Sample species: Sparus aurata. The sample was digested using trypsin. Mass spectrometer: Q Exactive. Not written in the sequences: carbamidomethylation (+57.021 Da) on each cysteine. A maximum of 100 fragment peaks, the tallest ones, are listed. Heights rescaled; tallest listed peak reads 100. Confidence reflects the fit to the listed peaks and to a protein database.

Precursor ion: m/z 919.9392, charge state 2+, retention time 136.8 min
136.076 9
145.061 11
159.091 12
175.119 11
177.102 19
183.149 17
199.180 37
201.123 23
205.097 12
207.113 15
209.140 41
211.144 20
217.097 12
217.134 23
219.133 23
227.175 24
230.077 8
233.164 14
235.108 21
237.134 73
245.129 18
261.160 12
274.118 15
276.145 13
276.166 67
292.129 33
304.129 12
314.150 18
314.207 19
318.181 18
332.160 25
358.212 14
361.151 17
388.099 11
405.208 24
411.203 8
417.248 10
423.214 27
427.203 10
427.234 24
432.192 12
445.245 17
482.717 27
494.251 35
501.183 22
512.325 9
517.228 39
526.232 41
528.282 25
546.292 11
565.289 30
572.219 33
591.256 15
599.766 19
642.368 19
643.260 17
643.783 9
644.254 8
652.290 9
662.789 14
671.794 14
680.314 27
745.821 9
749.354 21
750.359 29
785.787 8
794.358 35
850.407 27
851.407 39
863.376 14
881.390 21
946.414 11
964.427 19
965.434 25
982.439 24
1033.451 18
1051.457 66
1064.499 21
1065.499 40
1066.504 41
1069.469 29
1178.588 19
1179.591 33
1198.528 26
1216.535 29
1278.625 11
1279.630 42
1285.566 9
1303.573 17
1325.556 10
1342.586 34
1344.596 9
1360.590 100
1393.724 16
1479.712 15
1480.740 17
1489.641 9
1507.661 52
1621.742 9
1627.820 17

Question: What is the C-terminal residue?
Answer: That is serine (S).

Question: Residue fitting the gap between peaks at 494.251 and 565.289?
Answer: They sit 71.038 apart, and that matches alanine (A) (residue mass 71.037).

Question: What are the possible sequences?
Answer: HVWAADNSTSFSGFLLS
How sure: 99%
Lower-ranked matches: none found

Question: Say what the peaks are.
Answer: {"145.061": "int(SG)", "159.091": "imm W", "177.102": "int(GF-CO)", "199.180": "int(LL-CO)", "201.123": "y2-H2O", "205.097": "int(GF)", "207.113": "int(SF-CO)", "209.140": "a2", "217.097": "int(SF-H2O)", "219.133": "y2", "227.175": "int(LL)", "230.077": "int(DN)", "233.164": "int(FL-CO)", "235.108": "int(SF)", "237.134": "b2", "261.160": "int(FL)", "274.118": "int(FSG-H2O)", "292.129": "int(FSG)", "314.207": "y3-H2O", "318.181": "int(GFL)", "405.208": "b3-H2O", "423.214": "b3", "432.192": "b8-H2O++", "482.717": "b9-H2O++", "494.251": "b4", "526.232": "b10-H2O++", "565.289": "b5", "599.766": "b11-H2O++", "652.290": "b12++", "671.794": "b13-H2O++", "680.314": "b6", "745.821": "b14-NH3++", "794.358": "b7", "863.376": "b8-H2O", "881.390": "b8", "964.427": "b9-H2O", "982.439": "b9", "1051.457": "b10-H2O", "1069.469": "b10", "1198.528": "b11-H2O", "1216.535": "b11", "1285.566": "b12-H2O", "1303.573": "b12", "1342.586": "b13-H2O", "1360.590": "b13", "1489.641": "b14-H2O", "1507.661": "b14"}

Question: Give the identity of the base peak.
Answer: Ion b13 is the peak at m/z 1360.590: the first 13 residues (HVWAADNSTSFSG), charge 1+.

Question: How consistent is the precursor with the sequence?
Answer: The deviation from the calculated m/z of 919.9390 is +0.2 ppm.